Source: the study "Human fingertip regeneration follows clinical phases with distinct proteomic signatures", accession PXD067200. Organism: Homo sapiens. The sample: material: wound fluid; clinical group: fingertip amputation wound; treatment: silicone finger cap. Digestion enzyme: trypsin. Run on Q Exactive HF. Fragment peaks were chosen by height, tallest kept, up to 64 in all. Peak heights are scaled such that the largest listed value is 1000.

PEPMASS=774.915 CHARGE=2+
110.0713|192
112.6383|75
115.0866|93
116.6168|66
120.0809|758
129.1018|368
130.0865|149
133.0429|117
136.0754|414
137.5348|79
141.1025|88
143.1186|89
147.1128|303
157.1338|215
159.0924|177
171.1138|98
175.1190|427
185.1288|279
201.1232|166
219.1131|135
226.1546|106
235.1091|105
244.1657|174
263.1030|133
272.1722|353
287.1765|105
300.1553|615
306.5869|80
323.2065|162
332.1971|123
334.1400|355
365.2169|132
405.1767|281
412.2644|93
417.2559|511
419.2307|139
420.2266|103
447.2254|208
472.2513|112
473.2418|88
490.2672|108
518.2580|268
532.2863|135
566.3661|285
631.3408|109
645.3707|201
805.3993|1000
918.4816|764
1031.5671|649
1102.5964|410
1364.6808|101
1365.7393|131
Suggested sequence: LADFALLC[+57.0215]LDGK[+57.0215]R
Estimated confidence: 75%
Close rivals: another sequence or form - 25%
Ions assigned: 120.0809 (immonium F), 133.0429 (immonium C(cam)), 157.1338 (a2), 175.1190 (y1), 185.1288 (b2), 219.1131 (internal FA), 235.1091 (internal DF-CO), 263.1030 (internal DF), 300.1553 (b3), 332.1971 (internal FAL), 334.1400 (internal ADF), 405.1767 (internal ADFA), 417.2559 (y3), 419.2307 (a4), 447.2254 (b4), 490.2672 (a5), 518.2580 (b5), 532.2863 (y4), 631.3408 (b6), 645.3707 (y5), 805.3993 (y6), 918.4816 (y7), 1031.5671 (y8), 1102.5964 (y9), 1364.6808 (y11)